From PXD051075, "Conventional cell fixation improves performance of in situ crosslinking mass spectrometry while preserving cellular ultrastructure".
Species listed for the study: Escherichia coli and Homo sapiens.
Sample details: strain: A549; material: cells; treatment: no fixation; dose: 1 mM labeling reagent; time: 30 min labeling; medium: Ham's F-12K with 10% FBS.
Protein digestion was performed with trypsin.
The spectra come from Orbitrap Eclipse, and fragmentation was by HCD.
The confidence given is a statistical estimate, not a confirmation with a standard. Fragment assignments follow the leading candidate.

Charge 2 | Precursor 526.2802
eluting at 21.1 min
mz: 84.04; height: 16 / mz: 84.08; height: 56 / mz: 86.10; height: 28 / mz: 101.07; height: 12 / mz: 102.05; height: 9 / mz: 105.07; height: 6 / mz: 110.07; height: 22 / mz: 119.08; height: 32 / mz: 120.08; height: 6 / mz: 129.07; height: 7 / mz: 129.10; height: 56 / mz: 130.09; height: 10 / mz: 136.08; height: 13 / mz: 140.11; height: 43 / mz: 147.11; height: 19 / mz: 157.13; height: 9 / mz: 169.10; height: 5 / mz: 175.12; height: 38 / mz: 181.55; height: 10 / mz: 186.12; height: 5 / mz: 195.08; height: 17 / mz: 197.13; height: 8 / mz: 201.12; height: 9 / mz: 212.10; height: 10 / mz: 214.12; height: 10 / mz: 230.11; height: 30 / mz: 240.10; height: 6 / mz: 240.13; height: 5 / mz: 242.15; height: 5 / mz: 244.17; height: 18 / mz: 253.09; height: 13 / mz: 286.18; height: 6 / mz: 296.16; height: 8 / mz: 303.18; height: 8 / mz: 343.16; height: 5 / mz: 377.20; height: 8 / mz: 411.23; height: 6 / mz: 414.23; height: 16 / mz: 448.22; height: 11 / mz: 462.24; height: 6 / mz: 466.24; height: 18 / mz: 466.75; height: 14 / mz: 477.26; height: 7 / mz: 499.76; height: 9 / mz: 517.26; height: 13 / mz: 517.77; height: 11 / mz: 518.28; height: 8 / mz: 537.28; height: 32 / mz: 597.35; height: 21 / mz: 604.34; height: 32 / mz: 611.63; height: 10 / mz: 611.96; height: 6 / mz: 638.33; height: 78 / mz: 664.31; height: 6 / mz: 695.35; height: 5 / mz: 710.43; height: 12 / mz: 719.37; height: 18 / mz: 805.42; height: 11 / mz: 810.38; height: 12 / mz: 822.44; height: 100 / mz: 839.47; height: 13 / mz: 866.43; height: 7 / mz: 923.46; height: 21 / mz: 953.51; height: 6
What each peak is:
Q-NH3 immonium 84.04
Q immonium 101.07
Y immonium 136.08
y1+ 175.12
b2-H2O+ 212.10
b2+ 230.11
y2+ 303.18
b3+ 414.23
y3+ 466.24
y7-H2O++ 466.75
prec-NH3++ 517.77
y4+ 537.28
y5+ 638.33
y6-NH3+ 805.42
y6+ 822.44
Potential peptides: {"TQK(prop)TAYQR": "90%"}
Modifications: propionylation on K3; Calculated monoisotopic mass: 1050.5458 Da; Mass error: +0.0 ppm; Intensity explained: 38%; Backbone bonds with an ion: 6 of 7; From protein: Eukaryotic translation initiation factor 3 subunit D (EIF3D, O15371); Position in protein: 88-95; Protein's organism: Homo sapiens; Residues the ladder does not order: T1-Q2